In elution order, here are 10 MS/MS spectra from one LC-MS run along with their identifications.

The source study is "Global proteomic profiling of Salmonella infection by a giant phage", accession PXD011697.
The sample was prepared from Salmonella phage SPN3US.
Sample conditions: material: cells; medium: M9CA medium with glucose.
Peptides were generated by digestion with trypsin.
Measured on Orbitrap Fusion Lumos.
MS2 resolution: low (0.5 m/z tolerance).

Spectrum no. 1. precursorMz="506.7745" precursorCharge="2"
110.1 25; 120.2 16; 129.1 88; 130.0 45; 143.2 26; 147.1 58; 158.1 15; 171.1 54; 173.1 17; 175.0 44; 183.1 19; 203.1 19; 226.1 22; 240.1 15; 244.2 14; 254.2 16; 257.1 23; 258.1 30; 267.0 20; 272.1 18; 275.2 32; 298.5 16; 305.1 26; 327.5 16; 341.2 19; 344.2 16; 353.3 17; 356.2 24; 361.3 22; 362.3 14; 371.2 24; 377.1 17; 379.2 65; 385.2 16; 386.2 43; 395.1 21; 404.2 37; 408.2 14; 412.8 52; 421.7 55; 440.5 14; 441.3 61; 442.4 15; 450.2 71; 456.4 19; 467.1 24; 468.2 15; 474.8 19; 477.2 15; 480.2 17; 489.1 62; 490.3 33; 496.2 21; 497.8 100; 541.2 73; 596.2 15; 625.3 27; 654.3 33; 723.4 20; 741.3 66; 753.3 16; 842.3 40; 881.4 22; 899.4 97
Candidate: LGTSLHEQK (99%)
Modifications: none | Theoretical neutral mass: 1011.5349 Da | Precursor mass error: -0.5 ppm
Assignments:
110.1 25 imm H; 120.2 16 none; 129.1 88 y1-H2O; 130.0 45 none; 143.2 26 a2; 147.1 58 y1; 158.1 15 none; 171.1 54 b2; 173.1 17 none; 175.0 44 none; 183.1 19 none; 203.1 19 none; 226.1 22 none; 240.1 15 none; 244.2 14 a3; 254.2 16 b3-H2O; 257.1 23 y2-H2O; 258.1 30 none; 267.0 20 none; 272.1 18 b3; 275.2 32 y2; 298.5 16 none; 305.1 26 none; 327.5 16 none; 341.2 19 b4-H2O; 344.2 16 none; 353.3 17 none; 356.2 24 none; 361.3 22 none; 362.3 14 none; 371.2 24 y6 2+; 377.1 17 none; 379.2 65 none; 385.2 16 none; 386.2 43 none; 395.1 21 none; 404.2 37 y3; 408.2 14 none; 412.8 52 none; 421.7 55 y7 2+; 440.5 14 none; 441.3 61 none; 442.4 15 none; 450.2 71 y8 2+; 456.4 19 none; 467.1 24 none; 468.2 15 none; 474.8 19 none; 477.2 15 none; 480.2 17 none; 489.1 62 none; 490.3 33 none; 496.2 21 none; 497.8 100 prec-H2O 2+; 541.2 73 y4; 596.2 15 none; 625.3 27 none; 654.3 33 y5; 723.4 20 y6-H2O; 741.3 66 y6; 753.3 16 none; 842.3 40 y7; 881.4 22 none; 899.4 97 y8

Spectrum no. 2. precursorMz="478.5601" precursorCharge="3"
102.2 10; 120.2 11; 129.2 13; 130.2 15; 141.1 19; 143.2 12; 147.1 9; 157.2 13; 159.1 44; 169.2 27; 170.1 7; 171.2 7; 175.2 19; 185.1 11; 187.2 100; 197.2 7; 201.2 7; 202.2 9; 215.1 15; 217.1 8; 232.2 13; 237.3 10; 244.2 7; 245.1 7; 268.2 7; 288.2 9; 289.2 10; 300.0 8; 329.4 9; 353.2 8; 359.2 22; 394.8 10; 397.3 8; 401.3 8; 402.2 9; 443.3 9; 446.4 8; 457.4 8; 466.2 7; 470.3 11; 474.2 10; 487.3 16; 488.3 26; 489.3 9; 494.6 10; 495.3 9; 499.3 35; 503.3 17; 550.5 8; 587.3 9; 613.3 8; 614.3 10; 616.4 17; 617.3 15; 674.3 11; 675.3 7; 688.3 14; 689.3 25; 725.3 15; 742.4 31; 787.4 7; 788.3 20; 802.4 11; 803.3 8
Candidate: KSNDEGEWEALR (99%)
Modifications: none | Theoretical neutral mass: 1432.6583 Da | Precursor mass error: +0.1 ppm
Assignments:
102.2 10 none; 120.2 11 none; 129.2 13 none; 130.2 15 none; 141.1 19 none; 143.2 12 none; 147.1 9 none; 157.2 13 none; 159.1 44 imm W; 169.2 27 none; 170.1 7 none; 171.2 7 none; 175.2 19 y1; 185.1 11 none; 187.2 100 none; 197.2 7 none; 201.2 7 none; 202.2 9 none; 215.1 15 none; 217.1 8 none; 232.2 13 none; 237.3 10 none; 244.2 7 none; 245.1 7 none; 268.2 7 none; 288.2 9 y2; 289.2 10 none; 300.0 8 none; 329.4 9 none; 353.2 8 none; 359.2 22 y3; 394.8 10 none; 397.3 8 none; 401.3 8 none; 402.2 9 y6 2+; 443.3 9 none; 446.4 8 none; 457.4 8 none; 466.2 7 none; 470.3 11 y4-H2O; 474.2 10 none; 487.3 16 none; 488.3 26 y4; 489.3 9 y4 M+1; 494.6 10 none; 495.3 9 y8 2+; 499.3 35 none; 503.3 17 none; 550.5 8 none; 587.3 9 none; 613.3 8 b6-H2O; 614.3 10 none; 616.4 17 none; 617.3 15 none; 674.3 11 y5; 675.3 7 none; 688.3 14 none; 689.3 25 none; 725.3 15 none; 742.4 31 b7-H2O; 787.4 7 none; 788.3 20 none; 802.4 11 none; 803.3 8 none

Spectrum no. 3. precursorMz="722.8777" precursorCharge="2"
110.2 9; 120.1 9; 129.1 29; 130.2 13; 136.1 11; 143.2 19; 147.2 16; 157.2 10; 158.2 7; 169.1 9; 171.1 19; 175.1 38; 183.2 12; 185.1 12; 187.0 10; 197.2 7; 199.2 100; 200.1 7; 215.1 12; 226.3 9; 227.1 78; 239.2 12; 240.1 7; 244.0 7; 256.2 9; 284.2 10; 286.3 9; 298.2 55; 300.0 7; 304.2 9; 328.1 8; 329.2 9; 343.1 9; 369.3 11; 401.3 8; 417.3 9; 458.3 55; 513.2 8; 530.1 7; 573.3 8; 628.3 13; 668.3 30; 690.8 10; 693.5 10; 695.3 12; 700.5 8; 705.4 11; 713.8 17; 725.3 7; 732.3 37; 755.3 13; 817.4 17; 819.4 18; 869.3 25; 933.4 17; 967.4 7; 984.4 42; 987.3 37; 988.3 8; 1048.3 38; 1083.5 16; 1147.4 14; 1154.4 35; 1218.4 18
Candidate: IIAVDNSPAM[+15.9949]IER (99%)
Modifications: oxidation on M10 | Theoretical neutral mass: 1443.7392 Da | Precursor mass error: +1.2 ppm
Assignments:
110.2 9 none; 120.1 9 none; 129.1 29 none; 130.2 13 none; 136.1 11 none; 143.2 19 none; 147.2 16 none; 157.2 10 y1-H2O; 158.2 7 none; 169.1 9 none; 171.1 19 none; 175.1 38 y1; 183.2 12 none; 185.1 12 none; 187.0 10 none; 197.2 7 none; 199.2 100 a2; 200.1 7 none; 215.1 12 none; 226.3 9 none; 227.1 78 b2; 239.2 12 none; 240.1 7 none; 244.0 7 none; 256.2 9 none; 284.2 10 none; 286.3 9 none; 298.2 55 b3; 300.0 7 none; 304.2 9 y2; 328.1 8 none; 329.2 9 none; 343.1 9 none; 369.3 11 a4; 401.3 8 y7-H2O 2+; 417.3 9 y3; 458.3 55 y8-H2O 2+; 513.2 8 none; 530.1 7 none; 573.3 8 none; 628.3 13 none; 668.3 30 none; 690.8 10 none; 693.5 10 none; 695.3 12 b7-H2O; 700.5 8 none; 705.4 11 none; 713.8 17 prec-H2O 2+; 725.3 7 none; 732.3 37 y6; 755.3 13 none; 817.4 17 none; 819.4 18 y7; 869.3 25 none; 933.4 17 y8; 967.4 7 none; 984.4 42 none; 987.3 37 none; 988.3 8 none; 1048.3 38 y9; 1083.5 16 none; 1147.4 14 y10; 1154.4 35 none; 1218.4 18 y11

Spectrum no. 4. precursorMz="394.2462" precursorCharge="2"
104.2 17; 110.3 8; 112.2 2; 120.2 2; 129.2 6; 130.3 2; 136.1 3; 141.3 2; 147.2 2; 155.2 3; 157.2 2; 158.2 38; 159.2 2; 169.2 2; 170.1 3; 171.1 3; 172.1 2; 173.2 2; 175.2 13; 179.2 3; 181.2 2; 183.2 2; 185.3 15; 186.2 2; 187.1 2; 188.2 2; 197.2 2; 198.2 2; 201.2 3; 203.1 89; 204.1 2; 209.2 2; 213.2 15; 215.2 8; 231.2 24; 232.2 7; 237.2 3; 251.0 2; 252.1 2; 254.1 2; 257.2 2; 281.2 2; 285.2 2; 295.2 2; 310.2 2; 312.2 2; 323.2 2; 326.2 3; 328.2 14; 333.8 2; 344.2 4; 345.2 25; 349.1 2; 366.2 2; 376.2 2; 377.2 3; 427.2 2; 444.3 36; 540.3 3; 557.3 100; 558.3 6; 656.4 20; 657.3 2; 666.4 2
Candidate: MVLVLGR (99%)
Modifications: none | Theoretical neutral mass: 786.4786 Da | Precursor mass error: -0.9 ppm
Assignments:
104.2 17 none; 110.3 8 none; 112.2 2 none; 120.2 2 none; 129.2 6 none; 130.3 2 none; 136.1 3 none; 141.3 2 none; 147.2 2 none; 155.2 3 none; 157.2 2 none; 158.2 38 none; 159.2 2 none; 169.2 2 none; 170.1 3 none; 171.1 3 none; 172.1 2 none; 173.2 2 none; 175.2 13 y1; 179.2 3 none; 181.2 2 none; 183.2 2 none; 185.3 15 none; 186.2 2 none; 187.1 2 none; 188.2 2 none; 197.2 2 none; 198.2 2 none; 201.2 3 none; 203.1 89 a2; 204.1 2 none; 209.2 2 none; 213.2 15 b2-H2O; 215.2 8 y2-NH3; 231.2 24 b2; 232.2 7 y2; 237.2 3 none; 251.0 2 none; 252.1 2 none; 254.1 2 none; 257.2 2 none; 281.2 2 none; 285.2 2 none; 295.2 2 none; 310.2 2 none; 312.2 2 none; 323.2 2 none; 326.2 3 b3-H2O; 328.2 14 y3-NH3; 333.8 2 none; 344.2 4 b3; 345.2 25 y3; 349.1 2 none; 366.2 2 none; 376.2 2 none; 377.2 3 none; 427.2 2 none; 444.3 36 y4; 540.3 3 y5-NH3; 557.3 100 y5; 558.3 6 y5 M+1; 656.4 20 y6; 657.3 2 y6 M+1; 666.4 2 none

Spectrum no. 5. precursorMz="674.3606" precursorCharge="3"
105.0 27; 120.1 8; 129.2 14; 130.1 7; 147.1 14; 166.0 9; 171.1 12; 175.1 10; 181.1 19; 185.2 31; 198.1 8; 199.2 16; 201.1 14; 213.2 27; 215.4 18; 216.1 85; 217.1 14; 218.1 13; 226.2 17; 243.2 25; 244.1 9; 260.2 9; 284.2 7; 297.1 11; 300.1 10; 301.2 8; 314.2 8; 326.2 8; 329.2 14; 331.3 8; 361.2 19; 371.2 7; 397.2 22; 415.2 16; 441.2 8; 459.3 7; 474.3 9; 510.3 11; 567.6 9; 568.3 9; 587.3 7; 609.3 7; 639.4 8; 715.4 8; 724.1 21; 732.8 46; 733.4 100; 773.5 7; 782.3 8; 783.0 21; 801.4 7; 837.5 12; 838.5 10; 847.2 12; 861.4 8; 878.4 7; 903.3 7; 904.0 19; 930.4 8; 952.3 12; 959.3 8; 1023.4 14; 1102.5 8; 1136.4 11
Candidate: SQIEVPQATHETLQQLAK (99%)
Modifications: none | Theoretical neutral mass: 2020.0589 Da | Precursor mass error: +0.5 ppm
Assignments:
105.0 27 none; 120.1 8 none; 129.2 14 y1-H2O; 130.1 7 none; 147.1 14 y1; 166.0 9 none; 171.1 12 none; 175.1 10 none; 181.1 19 none; 185.2 31 none; 198.1 8 b2-H2O; 199.2 16 b2-NH3; 201.1 14 y2-NH3; 213.2 27 none; 215.4 18 none; 216.1 85 b2; 217.1 14 none; 218.1 13 none; 226.2 17 none; 243.2 25 none; 244.1 9 none; 260.2 9 none; 284.2 7 none; 297.1 11 none; 300.1 10 none; 301.2 8 none; 314.2 8 y3-NH3; 326.2 8 none; 329.2 14 b3; 331.3 8 y3; 361.2 19 none; 371.2 7 none; 397.2 22 none; 415.2 16 none; 441.2 8 b4-NH3 or y4-H2O; 459.3 7 y4; 474.3 9 none; 510.3 11 none; 567.6 9 none; 568.3 9 none; 587.3 7 y5; 609.3 7 none; 639.4 8 none; 715.4 8 none; 724.1 21 y13-H2O 2+; 732.8 46 y13 2+; 733.4 100 none; 773.5 7 none; 782.3 8 none; 783.0 21 none; 801.4 7 y7; 837.5 12 none; 838.5 10 none; 847.2 12 y15 2+; 861.4 8 none; 878.4 7 none; 903.3 7 none; 904.0 19 y16 2+; 930.4 8 y8; 952.3 12 none; 959.3 8 none; 1023.4 14 none; 1102.5 8 none; 1136.4 11 none

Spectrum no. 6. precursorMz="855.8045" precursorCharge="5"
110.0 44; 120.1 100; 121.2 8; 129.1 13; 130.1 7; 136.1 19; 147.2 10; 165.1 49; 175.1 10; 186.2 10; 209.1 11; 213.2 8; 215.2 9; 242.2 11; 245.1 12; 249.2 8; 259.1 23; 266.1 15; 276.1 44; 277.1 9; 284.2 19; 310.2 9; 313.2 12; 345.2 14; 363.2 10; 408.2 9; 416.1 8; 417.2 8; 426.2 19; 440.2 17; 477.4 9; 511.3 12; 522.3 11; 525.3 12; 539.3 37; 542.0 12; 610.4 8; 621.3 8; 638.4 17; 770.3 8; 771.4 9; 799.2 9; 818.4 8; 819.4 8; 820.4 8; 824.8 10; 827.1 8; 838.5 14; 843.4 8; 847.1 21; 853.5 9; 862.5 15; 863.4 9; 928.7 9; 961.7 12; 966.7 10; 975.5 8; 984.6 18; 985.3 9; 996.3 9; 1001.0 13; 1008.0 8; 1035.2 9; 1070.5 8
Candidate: FQSAMTAAGDHRPITTEIAHATPFYYAEDEHQQYLHK (90%)
Modifications: none | Theoretical neutral mass: 4273.9916 Da | Precursor mass error: -1.3 ppm
Assignments:
110.0 44 imm H; 120.1 100 imm F; 121.2 8 none; 129.1 13 y1-H2O; 130.1 7 none; 136.1 19 imm Y; 147.2 10 y1; 165.1 49 none; 175.1 10 none; 186.2 10 none; 209.1 11 none; 213.2 8 none; 215.2 9 none; 242.2 11 none; 245.1 12 none; 249.2 8 none; 259.1 23 b2-NH3; 266.1 15 y2-H2O; 276.1 44 b2; 277.1 9 none; 284.2 19 y2; 310.2 9 none; 313.2 12 none; 345.2 14 b3-H2O or y5 2+; 363.2 10 b3; 408.2 9 none; 416.1 8 b4-H2O; 417.2 8 none; 426.2 19 none; 440.2 17 none; 477.4 9 y7 2+; 511.3 12 none; 522.3 11 none; 525.3 12 none; 539.3 37 none; 542.0 12 y8 2+; 610.4 8 none; 621.3 8 none; 638.4 17 none; 770.3 8 b22 3+; 771.4 9 none; 799.2 9 none; 818.4 8 none; 819.4 8 none; 820.4 8 none; 824.8 10 none; 827.1 8 none; 838.5 14 none; 843.4 8 b16 2+; 847.1 21 none; 853.5 9 none; 862.5 15 y13 2+; 863.4 9 none; 928.7 9 none; 961.7 12 none; 966.7 10 none; 975.5 8 none; 984.6 18 y15 2+; 985.3 9 none; 996.3 9 none; 1001.0 13 none; 1008.0 8 none; 1035.2 9 y16 2+; 1070.5 8 y17 2+

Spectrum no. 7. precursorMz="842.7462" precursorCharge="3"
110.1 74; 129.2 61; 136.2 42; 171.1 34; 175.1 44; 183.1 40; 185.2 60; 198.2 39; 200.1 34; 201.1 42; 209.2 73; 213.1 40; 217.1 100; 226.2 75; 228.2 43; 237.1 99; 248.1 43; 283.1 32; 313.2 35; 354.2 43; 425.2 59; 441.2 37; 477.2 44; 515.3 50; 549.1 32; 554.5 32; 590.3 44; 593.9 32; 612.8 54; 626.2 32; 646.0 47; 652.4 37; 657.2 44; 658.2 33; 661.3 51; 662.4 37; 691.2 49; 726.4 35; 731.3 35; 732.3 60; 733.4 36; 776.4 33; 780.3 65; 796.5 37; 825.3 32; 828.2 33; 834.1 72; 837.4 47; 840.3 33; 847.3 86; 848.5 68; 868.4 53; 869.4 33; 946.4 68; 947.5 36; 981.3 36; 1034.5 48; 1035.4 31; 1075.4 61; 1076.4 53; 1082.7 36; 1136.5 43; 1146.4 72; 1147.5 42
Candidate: HVMC[+57.0215]EKPLASNLAEVDAAIAC[+57.0215]AR (99%)
Modifications: carbamidomethylation on C4 and carbamidomethylation on C21 | Theoretical neutral mass: 2525.2189 Da | Precursor mass error: -0.8 ppm
Assignments:
110.1 74 imm H; 129.2 61 none; 136.2 42 none; 171.1 34 none; 175.1 44 y1; 183.1 40 none; 185.2 60 none; 198.2 39 none; 200.1 34 none; 201.1 42 none; 209.2 73 none; 213.1 40 none; 217.1 100 none; 226.2 75 none; 228.2 43 none; 237.1 99 b2; 248.1 43 none; 283.1 32 none; 313.2 35 none; 354.2 43 none; 425.2 59 none; 441.2 37 none; 477.2 44 y4; 515.3 50 none; 549.1 32 none; 554.5 32 none; 590.3 44 y5; 593.9 32 none; 612.8 54 none; 626.2 32 none; 646.0 47 none; 652.4 37 none; 657.2 44 b5; 658.2 33 none; 661.3 51 y6; 662.4 37 none; 691.2 49 none; 726.4 35 b13 2+; 731.3 35 y14 2+; 732.3 60 y7; 733.4 36 y7 M+1; 776.4 33 none; 780.3 65 none; 796.5 37 none; 825.3 32 none; 828.2 33 none; 834.1 72 none; 837.4 47 none; 840.3 33 b15 2+; 847.3 86 y8; 848.5 68 none; 868.4 53 none; 869.4 33 none; 946.4 68 y9; 947.5 36 y9 M+1; 981.3 36 none; 1034.5 48 none; 1035.4 31 none; 1075.4 61 y10; 1076.4 53 none; 1082.7 36 none; 1136.5 43 none; 1146.4 72 y11; 1147.5 42 y11 M+1

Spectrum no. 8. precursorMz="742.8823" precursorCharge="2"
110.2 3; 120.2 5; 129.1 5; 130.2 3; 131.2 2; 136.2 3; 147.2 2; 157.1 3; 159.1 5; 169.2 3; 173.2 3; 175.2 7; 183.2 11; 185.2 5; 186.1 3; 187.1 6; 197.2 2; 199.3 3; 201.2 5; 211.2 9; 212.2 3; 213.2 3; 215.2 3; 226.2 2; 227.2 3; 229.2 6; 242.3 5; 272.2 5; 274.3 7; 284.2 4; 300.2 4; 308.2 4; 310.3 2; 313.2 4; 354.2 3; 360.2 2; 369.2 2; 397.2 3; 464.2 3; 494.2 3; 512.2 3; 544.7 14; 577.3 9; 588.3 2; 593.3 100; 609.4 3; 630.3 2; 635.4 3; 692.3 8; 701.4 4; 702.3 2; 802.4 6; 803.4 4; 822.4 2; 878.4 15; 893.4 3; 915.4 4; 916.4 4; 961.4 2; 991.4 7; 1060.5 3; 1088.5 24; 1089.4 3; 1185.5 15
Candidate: ADIPPLWDLSMAR (99%)
Modifications: none | Theoretical neutral mass: 1483.7493 Da | Precursor mass error: +0.5 ppm
Assignments:
110.2 3 none; 120.2 5 none; 129.1 5 none; 130.2 3 none; 131.2 2 none; 136.2 3 none; 147.2 2 none; 157.1 3 y1-H2O; 159.1 5 none; 169.2 3 none; 173.2 3 none; 175.2 7 y1; 183.2 11 none; 185.2 5 none; 186.1 3 none; 187.1 6 b2; 197.2 2 none; 199.3 3 none; 201.2 5 none; 211.2 9 none; 212.2 3 none; 213.2 3 none; 215.2 3 none; 226.2 2 none; 227.2 3 none; 229.2 6 y2-NH3; 242.3 5 none; 272.2 5 a3; 274.3 7 none; 284.2 4 none; 300.2 4 b3; 308.2 4 none; 310.3 2 none; 313.2 4 none; 354.2 3 none; 360.2 2 y3-NH3; 369.2 2 a4; 397.2 3 b4; 464.2 3 y4; 494.2 3 b5; 512.2 3 none; 544.7 14 y9 2+; 577.3 9 y5; 588.3 2 none; 593.3 100 y10 2+; 609.4 3 none; 630.3 2 none; 635.4 3 none; 692.3 8 y6; 701.4 4 none; 702.3 2 none; 802.4 6 none; 803.4 4 none; 822.4 2 none; 878.4 15 y7; 893.4 3 none; 915.4 4 none; 916.4 4 none; 961.4 2 none; 991.4 7 y8; 1060.5 3 none; 1088.5 24 y9; 1089.4 3 y9 M+1; 1185.5 15 y10

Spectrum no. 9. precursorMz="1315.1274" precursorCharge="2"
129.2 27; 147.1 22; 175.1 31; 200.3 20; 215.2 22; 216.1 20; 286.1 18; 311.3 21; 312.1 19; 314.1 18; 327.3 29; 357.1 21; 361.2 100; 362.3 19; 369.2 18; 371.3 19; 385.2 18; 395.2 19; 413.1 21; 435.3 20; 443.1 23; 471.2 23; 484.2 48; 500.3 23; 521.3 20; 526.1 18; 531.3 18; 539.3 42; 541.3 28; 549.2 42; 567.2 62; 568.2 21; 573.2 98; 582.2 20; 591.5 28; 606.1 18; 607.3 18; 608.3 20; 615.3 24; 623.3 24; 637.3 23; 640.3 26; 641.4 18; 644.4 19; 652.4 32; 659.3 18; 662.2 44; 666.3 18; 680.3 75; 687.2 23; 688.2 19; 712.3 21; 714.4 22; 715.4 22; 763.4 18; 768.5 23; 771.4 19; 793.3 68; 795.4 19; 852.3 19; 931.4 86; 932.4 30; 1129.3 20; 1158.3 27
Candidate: NTITHIIPDGLNFM[+15.9949]ATWDPDWR (90%)
Modifications: oxidation on M14 | Theoretical neutral mass: 2628.2431 Da | Precursor mass error: -1.1 ppm
Assignments:
129.2 27 none; 147.1 22 none; 175.1 31 y1; 200.3 20 none; 215.2 22 none; 216.1 20 b2; 286.1 18 none; 311.3 21 none; 312.1 19 none; 314.1 18 none; 327.3 29 none; 357.1 21 none; 361.2 100 y2; 362.3 19 y2 M+1; 369.2 18 none; 371.3 19 none; 385.2 18 none; 395.2 19 none; 413.1 21 b4-NH3; 435.3 20 none; 443.1 23 none; 471.2 23 none; 484.2 48 none; 500.3 23 none; 521.3 20 none; 526.1 18 none; 531.3 18 none; 539.3 42 a5; 541.3 28 none; 549.2 42 b5-H2O; 567.2 62 b5; 568.2 21 b5 M+1; 573.2 98 y4; 582.2 20 none; 591.5 28 none; 606.1 18 none; 607.3 18 none; 608.3 20 none; 615.3 24 none; 623.3 24 none; 637.3 23 none; 640.3 26 none; 641.4 18 none; 644.4 19 none; 652.4 32 a6; 659.3 18 none; 662.2 44 b6-H2O; 666.3 18 none; 680.3 75 b6; 687.2 23 none; 688.2 19 none; 712.3 21 none; 714.4 22 none; 715.4 22 none; 763.4 18 none; 768.5 23 none; 771.4 19 none; 793.3 68 b7; 795.4 19 none; 852.3 19 none; 931.4 86 none; 932.4 30 none; 1129.3 20 none; 1158.3 27 none

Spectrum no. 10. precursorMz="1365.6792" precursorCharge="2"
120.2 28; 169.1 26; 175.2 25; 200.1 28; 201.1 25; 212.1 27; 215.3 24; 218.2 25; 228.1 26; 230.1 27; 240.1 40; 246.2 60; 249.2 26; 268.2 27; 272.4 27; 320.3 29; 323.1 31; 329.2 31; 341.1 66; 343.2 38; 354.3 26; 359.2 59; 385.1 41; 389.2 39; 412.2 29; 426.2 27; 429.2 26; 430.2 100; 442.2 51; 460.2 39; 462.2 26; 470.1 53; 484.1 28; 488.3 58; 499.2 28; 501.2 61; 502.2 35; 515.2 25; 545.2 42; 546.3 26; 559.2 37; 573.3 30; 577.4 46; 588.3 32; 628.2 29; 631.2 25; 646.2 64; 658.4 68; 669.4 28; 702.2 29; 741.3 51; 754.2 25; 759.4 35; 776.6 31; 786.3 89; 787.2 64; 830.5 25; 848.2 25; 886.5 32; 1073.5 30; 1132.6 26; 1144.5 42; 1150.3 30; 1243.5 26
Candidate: EQTFASIAPYTLEETYEVLDAIAR (90%)
Modifications: none | Theoretical neutral mass: 2729.3436 Da | Precursor mass error: +0.1 ppm
Assignments:
120.2 28 imm F; 169.1 26 none; 175.2 25 y1; 200.1 28 none; 201.1 25 none; 212.1 27 none; 215.3 24 none; 218.2 25 none; 228.1 26 y2-H2O; 230.1 27 a2; 240.1 40 b2-H2O; 246.2 60 y2; 249.2 26 none; 268.2 27 none; 272.4 27 none; 320.3 29 none; 323.1 31 none; 329.2 31 none; 341.1 66 b3-H2O or y3-H2O; 343.2 38 none; 354.3 26 none; 359.2 59 b3 or y3; 385.1 41 none; 389.2 39 none; 412.2 29 none; 426.2 27 none; 429.2 26 none; 430.2 100 y4; 442.2 51 none; 460.2 39 none; 462.2 26 none; 470.1 53 none; 484.1 28 none; 488.3 58 b4-H2O; 499.2 28 none; 501.2 61 none; 502.2 35 none; 515.2 25 none; 545.2 42 y5; 546.3 26 none; 559.2 37 b5-H2O; 573.3 30 none; 577.4 46 b5; 588.3 32 none; 628.2 29 none; 631.2 25 none; 646.2 64 none; 658.4 68 y6; 669.4 28 none; 702.2 29 none; 741.3 51 none; 754.2 25 none; 759.4 35 b7-H2O; 776.6 31 none; 786.3 89 none; 787.2 64 none; 830.5 25 b8-H2O; 848.2 25 none; 886.5 32 y8; 1073.5 30 none; 1132.6 26 y10-H2O; 1144.5 42 none; 1150.3 30 none; 1243.5 26 none